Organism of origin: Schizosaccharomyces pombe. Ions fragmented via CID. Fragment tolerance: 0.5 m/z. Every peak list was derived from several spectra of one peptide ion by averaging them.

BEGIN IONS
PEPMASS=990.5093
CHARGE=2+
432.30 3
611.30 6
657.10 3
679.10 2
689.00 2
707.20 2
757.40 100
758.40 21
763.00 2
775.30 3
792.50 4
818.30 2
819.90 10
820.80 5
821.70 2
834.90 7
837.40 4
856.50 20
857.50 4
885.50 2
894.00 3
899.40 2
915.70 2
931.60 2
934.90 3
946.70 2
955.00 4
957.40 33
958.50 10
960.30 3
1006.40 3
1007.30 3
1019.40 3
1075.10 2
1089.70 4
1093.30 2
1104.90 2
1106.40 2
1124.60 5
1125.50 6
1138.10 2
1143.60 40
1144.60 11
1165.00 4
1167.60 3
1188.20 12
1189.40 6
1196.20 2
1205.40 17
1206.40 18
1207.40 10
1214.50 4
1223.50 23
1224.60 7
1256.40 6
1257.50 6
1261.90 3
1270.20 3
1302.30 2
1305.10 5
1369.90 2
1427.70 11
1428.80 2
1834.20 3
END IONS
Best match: FELYGNLWTVPLDADVK
P(correct): 99%
Other contenders: none found
Molecular formula: C94H138N20O27
Calculated monoisotopic mass: 1979.0040 Da
Share of listed intensity explained: 61%
Bonds covered: 6 of 16
From protein: Uncharacterized oxidoreductase C115.03 (SPBC115.03, O42896)
Residues: 288-304
Peak labels:
- y4, 432.30
- b6-NH3, 707.20
- y7, 757.40
- y7 isotope, 758.40
- b7, 837.40
- y8, 856.50
- y8 isotope, 857.50
- y9, 957.40
- y9 isotope, 958.50
- b8-NH3, 1006.40
- b9, 1124.60
- y10-H2O, 1125.50
- y10, 1143.60
- y10 isotope, 1144.60
- b10, 1223.50
- b10 isotope, 1224.60
- y13, 1427.70
- y13 isotope, 1428.80